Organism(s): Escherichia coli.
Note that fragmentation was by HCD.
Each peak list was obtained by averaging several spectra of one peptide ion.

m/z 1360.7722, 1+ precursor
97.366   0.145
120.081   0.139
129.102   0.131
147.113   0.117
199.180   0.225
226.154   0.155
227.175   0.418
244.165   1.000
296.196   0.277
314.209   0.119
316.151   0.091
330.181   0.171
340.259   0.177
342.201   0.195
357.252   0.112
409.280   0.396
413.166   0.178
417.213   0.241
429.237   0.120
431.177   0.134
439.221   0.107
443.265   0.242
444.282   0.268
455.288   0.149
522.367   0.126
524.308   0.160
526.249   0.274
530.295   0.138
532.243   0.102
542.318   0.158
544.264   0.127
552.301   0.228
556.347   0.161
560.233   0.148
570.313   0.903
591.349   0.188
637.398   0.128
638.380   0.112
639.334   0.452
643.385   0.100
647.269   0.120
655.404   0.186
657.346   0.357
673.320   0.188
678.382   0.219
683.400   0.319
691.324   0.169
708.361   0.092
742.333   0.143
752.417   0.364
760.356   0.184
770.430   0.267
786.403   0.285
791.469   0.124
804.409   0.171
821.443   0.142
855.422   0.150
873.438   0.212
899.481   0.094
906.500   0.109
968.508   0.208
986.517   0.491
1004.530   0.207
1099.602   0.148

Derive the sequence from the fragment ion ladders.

At charge 1+, a precursor m/z of 1360.7722 gives a neutral mass of 1359.765 Da.

y ladder (C-terminus first), start = water + proton (19.018):
y1 147.113: +128.095 = K
y2 244.165: +97.052 = P
y3 357.252: +113.087 = L/I
y4 444.282: +87.030 = S
y5 591.349: +147.067 = F
y6 678.382: +87.033 = S
y7 791.469: +113.087 = L/I
y8 906.500: +115.031 = D
Mass difference, last y ion to MH+: 454.27 = an unread stretch

In the b series, reading runs from the N-terminus and begins at a proton (1.007):
b2 227.175: +226.168 = perhaps L/I + L/I
b3 340.259: +113.084 = L/I
b4 455.288: +115.029 = D
b5 570.313: +115.025 = D
b6 683.400: +113.087 = L/I
b7 770.430: +87.030 = S
b9 1004.530: +234.100 = a gap consistent with A + Y, or F + S, or H + P
Last b -> MH+ - H2O (whole peptide): 338.23 = an unread stretch

These steps get as far as <gap 226.168>LDDLSFSLPK, leaving the gaps open. L = Leu or Ile.

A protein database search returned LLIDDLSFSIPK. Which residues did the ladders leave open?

226.168 Da is LL, whose residues add up to 226.168.
The whole peptide comes to 1359.765 Da, against 1359.765 measured.

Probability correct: 0.99
Identified fragments:
| m/z | ion |
|---|---|
| 120.081 | Imm-F |
| 129.102 | y1-H2O |
| 147.113 | y1 |
| 199.180 | a2 |
| 226.154 | y2-H2O |
| 227.175 | b2 |
| 244.165 | y2 |
| 316.151 | internal DLS |
| 340.259 | b3 |
| 342.201 | internal LID |
| 357.252 | y3 |
| 431.177 | internal DDLS |
| 444.282 | y4 |
| 455.288 | b4 |
| 542.318 | a5 |
| 570.313 | b5 |
| 591.349 | y5 |
| 655.404 | a6 |
| 678.382 | y6 |
| 683.400 | b6 |
| 752.417 | b7-H2O |
| 770.430 | b7 |
| 791.469 | y7 |
| 899.481 | b8-H2O |
| 906.500 | y8 |
| 986.517 | b9-H2O |
| 1004.530 | b9 |
| 1099.602 | b10-H2O |